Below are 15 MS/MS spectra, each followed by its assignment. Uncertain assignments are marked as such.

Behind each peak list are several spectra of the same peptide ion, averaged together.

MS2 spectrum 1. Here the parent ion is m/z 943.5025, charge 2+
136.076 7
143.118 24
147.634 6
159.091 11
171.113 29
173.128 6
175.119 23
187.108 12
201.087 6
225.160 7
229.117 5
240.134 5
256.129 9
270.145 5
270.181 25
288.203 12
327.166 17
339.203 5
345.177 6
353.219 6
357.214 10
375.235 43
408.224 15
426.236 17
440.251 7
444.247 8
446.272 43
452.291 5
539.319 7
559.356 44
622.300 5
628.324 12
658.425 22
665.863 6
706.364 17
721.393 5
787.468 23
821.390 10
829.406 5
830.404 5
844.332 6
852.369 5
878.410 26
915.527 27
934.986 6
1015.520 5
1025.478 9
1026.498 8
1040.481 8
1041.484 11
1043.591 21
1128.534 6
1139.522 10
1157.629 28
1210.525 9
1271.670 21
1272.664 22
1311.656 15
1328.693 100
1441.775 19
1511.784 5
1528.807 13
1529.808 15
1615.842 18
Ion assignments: 559.36 [y5], 446.27 [y4], 375.24 [y3], 171.11 [b2], 1157.63 [y10], 915.53 [y8], 270.18 [b3], 143.12 [a2], 787.47 [y7], 175.12 [y1], 658.43 [y6], 1272.66 [y11], 1043.59 [y9], 426.24 [b5-18], 1311.66 [y12-18], 628.32 [y11-17^2], 288.20 [y2], 187.11 [VS internal], 357.21 [b4], 444.25 [b5], 539.32 [b6-18], 345.18 [SSIG internal], 934.99 [p-17^2], 339.20 [b4-18], 229.12 [EV internal], 1511.78 [b15]
Candidates, best first:
* GIVSSIGN[+0.9840]NQQEVLASLR	strong
Modifications: deamidation on N8; Protein: 3-oxoacyl-[acyl-carrier-protein] synthase 1 (fabB, P0A953); Stretches of unproven order: G1-I2, I6-G7

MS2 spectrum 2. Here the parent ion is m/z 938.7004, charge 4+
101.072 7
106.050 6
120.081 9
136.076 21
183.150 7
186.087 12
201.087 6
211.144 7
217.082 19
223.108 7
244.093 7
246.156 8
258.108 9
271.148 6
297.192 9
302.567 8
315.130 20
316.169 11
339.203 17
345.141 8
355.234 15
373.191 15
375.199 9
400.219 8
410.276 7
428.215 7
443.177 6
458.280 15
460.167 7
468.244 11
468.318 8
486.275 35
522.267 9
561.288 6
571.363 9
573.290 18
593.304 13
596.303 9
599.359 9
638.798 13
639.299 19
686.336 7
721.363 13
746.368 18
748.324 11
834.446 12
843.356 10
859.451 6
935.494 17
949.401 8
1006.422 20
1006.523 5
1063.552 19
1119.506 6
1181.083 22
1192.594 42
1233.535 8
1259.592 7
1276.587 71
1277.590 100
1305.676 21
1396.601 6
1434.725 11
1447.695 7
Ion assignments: 1181.08 [y21^2], 1305.68 [y12], 315.13 [b3], 746.37 [y7], 186.09 [b2], 120.08 [imm(F)], 101.07 [imm(Q)], 561.29 [y5], 859.45 [y8], 1006.52 [y9]
Candidates, best first:
* GQEGMTFSTQPAGVPETDWLADKDIAFIGQGIDEK	weak

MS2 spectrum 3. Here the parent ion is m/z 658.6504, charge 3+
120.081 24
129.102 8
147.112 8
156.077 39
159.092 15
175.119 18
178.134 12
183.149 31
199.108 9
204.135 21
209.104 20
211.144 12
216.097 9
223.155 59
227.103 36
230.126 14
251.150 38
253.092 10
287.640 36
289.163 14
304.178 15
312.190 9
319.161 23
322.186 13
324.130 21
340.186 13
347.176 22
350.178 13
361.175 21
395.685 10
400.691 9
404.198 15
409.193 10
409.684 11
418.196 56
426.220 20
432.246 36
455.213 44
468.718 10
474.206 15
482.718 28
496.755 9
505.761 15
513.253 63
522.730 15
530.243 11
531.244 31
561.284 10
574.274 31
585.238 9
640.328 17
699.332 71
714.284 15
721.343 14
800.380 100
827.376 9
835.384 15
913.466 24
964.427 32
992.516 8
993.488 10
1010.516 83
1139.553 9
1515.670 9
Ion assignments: 800.38 [y6], 1010.52 [y8], 699.33 [y5], 513.25 [y4], 223.16 [a2], 418.20 [b7^2], 251.15 [b2], 227.10 [EP internal], 287.64 [b5^2], 964.43 [b8], 531.24 [b9^2], 574.27 [b5], 183.15 [PL-28 internal], 482.72 [b8^2], 913.47 [y7], 120.08 [imm(F)], 361.18 [b6^2], 324.13 [AHD internal], 209.10 [AH internal], 426.22 [y3], 175.12 [y1], 505.76 [y8^2], 474.21 [b8-17^2], 835.38 [b7], 304.18 [b3-18], 522.73 [b9-17^2], 159.09 [imm(W)], 230.13 [b4^2], 721.34 [b6], 289.16 [y2], 340.19 [EPL internal], 322.19 [b3], 211.14 [PL internal], 409.68 [b7-17^2], 409.19 [y3-17], 993.49 [y8-17], 253.09 [HD internal], 400.69 [y6^2], 312.19 [PLT internal], 496.76 [y8-18^2], 199.11 [EP-28 internal], 1139.55 [y9]
Candidates, best first:
* HIAHDFNEPLTWSHNR	very strong
Modifications: none; Stretches of unproven order: H1-I2

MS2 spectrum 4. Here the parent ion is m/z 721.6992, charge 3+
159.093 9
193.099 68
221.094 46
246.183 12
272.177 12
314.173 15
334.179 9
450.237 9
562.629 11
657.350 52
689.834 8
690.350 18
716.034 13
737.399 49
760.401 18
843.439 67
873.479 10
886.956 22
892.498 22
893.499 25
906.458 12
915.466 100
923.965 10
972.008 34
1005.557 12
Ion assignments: 915.47 [y17^2], 193.10 [a2], 843.44 [y15^2], 737.40 [y13^2], 221.09 [b2], 972.01 [y18^2], 886.96 [y16^2], 716.03 [p-17^3], 246.18 [y2], 906.46 [y17-18^2], 334.18 [b3]
Candidates, best first:
* GYLGSPDARPFNAGKQEEVK	strong
Modifications: none; Protein: Anaerobic ribonucleoside-triphosphate reductase (nrdD, P28903); Stretches of unproven order: G1-Y2, P6-D7, A8-E18, V19-K20

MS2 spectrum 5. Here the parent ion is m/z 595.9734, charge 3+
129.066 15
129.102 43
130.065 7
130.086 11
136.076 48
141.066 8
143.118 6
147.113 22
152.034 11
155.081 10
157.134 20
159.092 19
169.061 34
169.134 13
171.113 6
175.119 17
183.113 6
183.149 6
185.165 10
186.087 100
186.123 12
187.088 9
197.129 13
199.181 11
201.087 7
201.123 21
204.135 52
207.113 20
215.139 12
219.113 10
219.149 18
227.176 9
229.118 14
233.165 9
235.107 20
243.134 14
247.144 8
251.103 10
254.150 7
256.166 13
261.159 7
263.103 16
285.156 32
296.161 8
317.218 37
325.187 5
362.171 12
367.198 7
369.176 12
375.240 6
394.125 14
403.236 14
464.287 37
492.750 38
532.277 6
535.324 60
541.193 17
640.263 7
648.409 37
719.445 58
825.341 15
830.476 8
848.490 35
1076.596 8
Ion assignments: 186.09 [b2], 535.32 [y5], 719.45 [y7], 204.14 [y2], 136.08 [imm(Y)], 129.10 [y1-18], 317.22 [y3], 648.41 [y6], 464.29 [y4], 848.49 [y8], 169.06 [b2-17], 285.16 [b3], 147.11 [y1], 201.12 [DL-28 internal], 235.11 [FD-28 internal], 219.15 [VF-28 internal], 541.19 [FDYD internal], 263.10 [FD internal], 825.34 [b7], 394.13 [DYD internal], 229.12 [DL internal], 403.24 [ALAF internal], 243.13 [LE internal], 256.17 [ALA internal], 215.14 [LE-28 internal], 362.17 [VFD internal], 186.12 [y2-18], 130.09 [y1-17], 219.11 [AF internal], 233.17 [FI-28 internal], 187.09 [b2 isotope], 247.14 [VF internal], 830.48 [y8-18], 1076.60 [y10], 201.09 [EA internal], 261.16 [FI internal], 171.11 [IG internal], 143.12 [IG-28 internal]
Candidates, best first:
* GQVFDYDLEALAFIGK	very strong
Modifications: none; Protein: 2-isopropylmalate synthase (leuA, P09151); Stretches of unproven order: G1-Q2, F4-Y6

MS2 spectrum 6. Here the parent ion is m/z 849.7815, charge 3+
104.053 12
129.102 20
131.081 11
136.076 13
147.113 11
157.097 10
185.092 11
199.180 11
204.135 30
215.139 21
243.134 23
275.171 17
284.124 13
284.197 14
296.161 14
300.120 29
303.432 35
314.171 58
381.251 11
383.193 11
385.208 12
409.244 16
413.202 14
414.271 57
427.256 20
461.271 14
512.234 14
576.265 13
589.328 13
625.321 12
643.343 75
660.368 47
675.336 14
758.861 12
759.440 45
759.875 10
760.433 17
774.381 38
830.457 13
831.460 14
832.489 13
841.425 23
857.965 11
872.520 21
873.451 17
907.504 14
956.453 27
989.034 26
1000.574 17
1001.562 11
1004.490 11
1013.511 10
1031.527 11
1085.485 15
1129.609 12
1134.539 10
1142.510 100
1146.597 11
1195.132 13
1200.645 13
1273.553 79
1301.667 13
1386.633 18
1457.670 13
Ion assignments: 643.34 [y7-17], 314.17 [IAE internal], 660.37 [y7], 759.44 [y8], 774.38 [b15^2], 204.14 [y2], 300.12 [PSD internal], 989.03 [y19^2], 872.52 [y9], 129.10 [y1-18], 1000.57 [y10], 275.17 [y3], 760.43 [y8 isotope], 907.50 [y18^2], 413.20 [PSDI internal], 296.16 [IAE-18 internal], 284.20 [LVA internal], 675.34 [PSDIYV internal], 461.27 [y5], 136.08 [imm(Y)], 1195.13 [y23^2], 576.27 [PSDIY internal], 1200.65 [y12], 589.33 [y6], 1129.61 [y11], 1001.56 [y10 isotope], 147.11 [y1], 131.08 [a2], 1146.60 [y22^2], 857.97 [y17^2]
Candidates, best first:
* GTPSDIYVGTKDIAEQLVAQSVAGK	very strong
Modifications: none; Stretches of unproven order: G1-T2, S4-I6, G9-I13, S21-V22

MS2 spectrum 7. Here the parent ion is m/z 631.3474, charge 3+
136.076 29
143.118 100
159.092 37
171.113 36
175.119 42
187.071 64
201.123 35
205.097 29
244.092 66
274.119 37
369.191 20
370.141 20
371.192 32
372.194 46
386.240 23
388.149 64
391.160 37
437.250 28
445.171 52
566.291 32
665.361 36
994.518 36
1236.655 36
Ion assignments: 143.12 [a2], 175.12 [y1], 274.12 [SW internal], 159.09 [imm(W)], 665.36 [y5], 171.11 [b2], 1236.66 [y11], 994.52 [y8], 201.12 [LS internal], 566.29 [y4], 136.08 [imm(Y)], 437.25 [y3]
Candidates, best first:
* GILSWVGGKTDIVEYVR	strong
Modifications: none; Protein: Prophage bactoprenol glucosyl transferase homolog (yfdH, P77293); Stretches of unproven order: G1-I2, L3-V6, G7-K9, T10-I12, Y15-V16

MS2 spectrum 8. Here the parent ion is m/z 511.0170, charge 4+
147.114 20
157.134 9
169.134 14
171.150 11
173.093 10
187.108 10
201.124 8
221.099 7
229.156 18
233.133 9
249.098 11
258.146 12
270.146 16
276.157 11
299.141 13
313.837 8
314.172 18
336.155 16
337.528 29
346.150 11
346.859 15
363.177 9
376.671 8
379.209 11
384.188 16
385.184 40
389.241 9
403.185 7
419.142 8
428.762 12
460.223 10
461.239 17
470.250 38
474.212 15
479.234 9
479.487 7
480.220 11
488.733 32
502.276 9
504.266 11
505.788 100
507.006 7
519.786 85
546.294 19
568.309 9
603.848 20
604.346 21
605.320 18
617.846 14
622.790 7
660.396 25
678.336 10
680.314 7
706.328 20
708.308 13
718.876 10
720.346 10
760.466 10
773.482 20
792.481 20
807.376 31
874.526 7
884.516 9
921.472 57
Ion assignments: 519.79 [b8^2], 470.25 [b7^2], 807.38 [y7], 147.11 [y1], 605.32 [y5], 346.86 [b8^3], 617.85 [b10^2], 258.15 [y2-18], 379.21 [b9^3], 276.16 [y2], 504.27 [y4], 720.35 [y6], 718.88 [b12^2], 568.31 [b9^2], 389.24 [y3], 313.84 [b7^3], 419.14 [SDTD internal], 403.19 [VSDT internal]
Candidates, best first:
* HIRDRFNVPVSDTDIEK	very strong
Modifications: none; Stretches of unproven order: H1-N7

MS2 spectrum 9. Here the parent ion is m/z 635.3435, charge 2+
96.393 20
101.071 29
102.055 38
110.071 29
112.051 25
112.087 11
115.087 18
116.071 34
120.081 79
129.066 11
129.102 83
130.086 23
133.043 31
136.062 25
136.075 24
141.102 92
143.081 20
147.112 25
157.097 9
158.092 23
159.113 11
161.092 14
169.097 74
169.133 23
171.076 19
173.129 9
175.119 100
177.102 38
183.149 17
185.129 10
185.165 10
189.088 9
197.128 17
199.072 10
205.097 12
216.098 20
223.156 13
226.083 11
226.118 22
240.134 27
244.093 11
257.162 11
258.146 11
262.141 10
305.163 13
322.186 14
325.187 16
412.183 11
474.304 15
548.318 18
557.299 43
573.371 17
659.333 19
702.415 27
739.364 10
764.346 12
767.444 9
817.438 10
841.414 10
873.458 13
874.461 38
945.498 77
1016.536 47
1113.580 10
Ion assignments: 175.12 [y1], 129.10 [a2], 945.50 [y9], 1016.54 [y10], 557.30 [y11^2], 102.06 [imm(E)], 874.46 [y8], 240.13 [PAA internal], 702.42 [y6], 158.09 [y1-17], 573.37 [y5], 325.19 [b4], 474.30 [y4], 257.16 [y2-17], 112.09 [imm(R-17)], 412.18 [PAAGD internal], 244.09 [AGD internal], 817.44 [y7], 1113.58 [y11], 157.10 [b2]
Candidates, best first:
* GVPAAGDEVTVVR	very strong
Modifications: none; Protein: Translation initiation factor IF-2 (infB, P0A705); Stretches of unproven order: G1-V2, T10-V12

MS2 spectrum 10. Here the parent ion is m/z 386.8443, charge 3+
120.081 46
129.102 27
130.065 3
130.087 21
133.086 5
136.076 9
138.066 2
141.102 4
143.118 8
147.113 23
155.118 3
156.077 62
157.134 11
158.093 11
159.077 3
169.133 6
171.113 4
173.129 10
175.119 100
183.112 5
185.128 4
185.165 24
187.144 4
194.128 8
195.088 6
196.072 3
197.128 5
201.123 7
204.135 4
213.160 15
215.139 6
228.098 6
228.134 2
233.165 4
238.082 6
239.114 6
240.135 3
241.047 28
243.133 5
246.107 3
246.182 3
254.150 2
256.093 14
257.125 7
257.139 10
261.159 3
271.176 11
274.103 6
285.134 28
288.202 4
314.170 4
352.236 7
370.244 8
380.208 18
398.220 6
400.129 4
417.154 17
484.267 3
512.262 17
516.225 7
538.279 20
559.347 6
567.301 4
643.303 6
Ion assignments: 156.08 [y1], 120.08 [imm(F)], 285.13 [b2], 380.21 [b3-18], 417.15 [y3], 512.26 [b4], 257.14 [a2], 257.13 [y2], 516.23 [y4], 239.11 [y2-18], 643.30 [b5], 398.22 [b3], 484.27 [a4], 138.07 [y1-18]
Candidates, best first:
* HFLNMVC[+57.0215]TH	very strong
Modifications: carbamidomethylation on C7; Protein: Probable ATP-binding protein YbiT (ybiT, P0A9U3); Stretches of unproven order: H1-F2

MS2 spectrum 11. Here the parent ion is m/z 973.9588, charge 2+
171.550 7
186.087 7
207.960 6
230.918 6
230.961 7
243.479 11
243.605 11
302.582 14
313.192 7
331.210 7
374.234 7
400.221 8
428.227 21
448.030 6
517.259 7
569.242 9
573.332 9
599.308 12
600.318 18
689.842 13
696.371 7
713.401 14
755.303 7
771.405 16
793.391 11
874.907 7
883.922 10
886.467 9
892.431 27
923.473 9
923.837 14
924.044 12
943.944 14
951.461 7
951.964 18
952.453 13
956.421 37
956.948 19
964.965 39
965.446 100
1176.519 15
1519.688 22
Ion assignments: 965.45 [p-17^2], 964.97 [p-18^2], 1519.69 [y12], 428.23 [b4], 771.41 [b7], 1176.52 [y9], 689.84 [b12^2], 793.39 [b14-17^2], 569.24 [y4], 755.30 [y6], 874.91 [b15-17^2], 313.19 [b3]
Candidates, best first:
* GVRDLTEHQRGEHSYY	strong
Modifications: none; Protein: Fe/S biogenesis protein NfuA (nfuA, P63020); Stretches of unproven order: G1-R3, L5-E7, H8-R10, G11-E12, H13-Y16

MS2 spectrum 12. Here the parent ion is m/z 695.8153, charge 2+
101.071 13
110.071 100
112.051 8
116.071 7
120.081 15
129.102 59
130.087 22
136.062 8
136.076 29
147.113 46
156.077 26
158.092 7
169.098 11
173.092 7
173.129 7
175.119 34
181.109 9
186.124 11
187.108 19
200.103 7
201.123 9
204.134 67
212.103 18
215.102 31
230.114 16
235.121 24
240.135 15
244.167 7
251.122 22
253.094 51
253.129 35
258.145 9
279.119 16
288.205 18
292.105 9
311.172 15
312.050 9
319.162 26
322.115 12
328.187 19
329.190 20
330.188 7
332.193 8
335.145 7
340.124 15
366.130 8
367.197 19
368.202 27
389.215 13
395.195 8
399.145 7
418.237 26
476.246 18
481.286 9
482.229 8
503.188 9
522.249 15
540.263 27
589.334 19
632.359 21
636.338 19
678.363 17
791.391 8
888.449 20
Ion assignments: 110.07 [imm(H)], 129.10 [y1-18], 253.09 [b2], 147.11 [y1], 136.08 [imm(Y)], 130.09 [y1-17], 888.45 [y9], 589.33 [y6], 476.25 [y5], 340.12 [b3], 101.07 [imm(Q)], 389.22 [y4], 322.12 [b3-18], 258.15 [y2-17], 503.19 [b4], 332.19 [y3], 791.39 [y8], 366.13 [DSY internal]
Candidates, best first:
* HDSYPSN[+0.9840]LSGGQK	very strong
Modifications: deamidation on N7; Protein: Methionine import ATP-binding protein MetN (metN, P30750); Stretches of unproven order: H1-D2, S6-N7, G11-Q12

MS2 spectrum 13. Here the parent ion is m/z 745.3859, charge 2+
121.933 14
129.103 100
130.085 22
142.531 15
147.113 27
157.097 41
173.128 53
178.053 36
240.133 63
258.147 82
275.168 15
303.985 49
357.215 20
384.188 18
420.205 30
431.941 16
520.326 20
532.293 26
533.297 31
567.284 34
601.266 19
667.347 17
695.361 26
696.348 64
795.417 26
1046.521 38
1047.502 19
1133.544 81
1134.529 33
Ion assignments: 129.10 [a2], 258.15 [b3], 1133.54 [y11], 696.35 [y6], 240.13 [b3-18], 157.10 [b2], 1046.52 [y10], 567.28 [y11^2], 1134.53 [y11 isotope], 533.30 [y5], 420.21 [y4], 147.11 [y1], 795.42 [y7], 695.36 [b8], 130.09 [y1-17], 357.22 [b4], 667.35 [y13^2]
Candidates, best first:
* GVTVSGGHVYIGSEK	very strong
Modifications: none; Protein: Outer membrane protein assembly factor BamB (bamB, P77774); Stretches of unproven order: G1-V2, G6-H8, G12-E14

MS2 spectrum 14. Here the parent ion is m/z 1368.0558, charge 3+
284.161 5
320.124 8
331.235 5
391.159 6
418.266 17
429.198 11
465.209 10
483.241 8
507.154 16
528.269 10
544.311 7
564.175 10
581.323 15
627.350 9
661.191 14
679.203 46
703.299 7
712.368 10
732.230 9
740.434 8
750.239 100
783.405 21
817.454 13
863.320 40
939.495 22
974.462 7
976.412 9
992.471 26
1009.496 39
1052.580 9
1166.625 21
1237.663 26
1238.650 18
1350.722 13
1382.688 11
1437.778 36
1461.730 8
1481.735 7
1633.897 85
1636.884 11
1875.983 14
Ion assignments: 1633.90 [y15], 1009.50 [b10], 1437.78 [y13], 1237.66 [y11], 992.47 [b10-17], 939.50 [y8], 1166.63 [y10], 1238.65 [y11 isotope], 418.27 [y4], 581.32 [y5], 1875.98 [y18], 1350.72 [y12], 817.45 [y15^2], 1382.69 [b13], 1636.88 [b16-17], 429.20 [b4], 528.27 [b5], 712.37 [y6], 1052.58 [y9], 544.31 [PYIVA internal], 1481.74 [b14], 284.16 [PVS internal], 331.24 [y3]
Candidates, best first:
* GIEEVGPNNVPYIVATITSNSAGGQPVSLANLKVMYSIAK	strong
Modifications: none; Stretches of unproven order: G1-E4, G6-V10, P11-I13, A15-A22, G23-Q25, P26-V27, K33-V34, I38-K40

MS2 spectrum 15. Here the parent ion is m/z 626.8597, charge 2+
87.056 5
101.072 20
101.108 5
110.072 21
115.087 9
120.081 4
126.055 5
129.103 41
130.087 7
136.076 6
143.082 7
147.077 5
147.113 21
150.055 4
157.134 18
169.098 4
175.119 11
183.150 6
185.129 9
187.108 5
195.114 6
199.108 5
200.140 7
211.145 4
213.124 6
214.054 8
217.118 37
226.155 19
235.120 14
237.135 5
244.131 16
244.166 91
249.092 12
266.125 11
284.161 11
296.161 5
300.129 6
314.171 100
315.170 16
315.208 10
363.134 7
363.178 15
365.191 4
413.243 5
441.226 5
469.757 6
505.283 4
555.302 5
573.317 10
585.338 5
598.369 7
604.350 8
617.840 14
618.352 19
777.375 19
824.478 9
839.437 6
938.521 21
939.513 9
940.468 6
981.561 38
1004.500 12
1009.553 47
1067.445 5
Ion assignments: 244.17 [y2], 1009.55 [b10], 129.10 [y1-18], 981.56 [a10], 147.11 [y1], 938.52 [b9], 101.07 [imm(Q)], 618.35 [p-17^2], 226.16 [y2-18], 315.21 [y3], 939.51 [b9 isotope], 824.48 [b8], 130.09 [y1-17], 469.76 [b9^2], 300.13 [b3], 555.30 [b5], 101.11 [imm(K)], 87.06 [imm(N)], 585.34 [y6], 505.28 [b10^2]
Candidates, best first:
* GNQVRIGVNAPK	very strong
Modifications: none; Protein: Carbon storage regulator (csrA, P69913); Stretches of unproven order: G1-Q3, V4-R5, G7-V8

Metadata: This one is from Escherichia coli. The fragmentation method was HCD.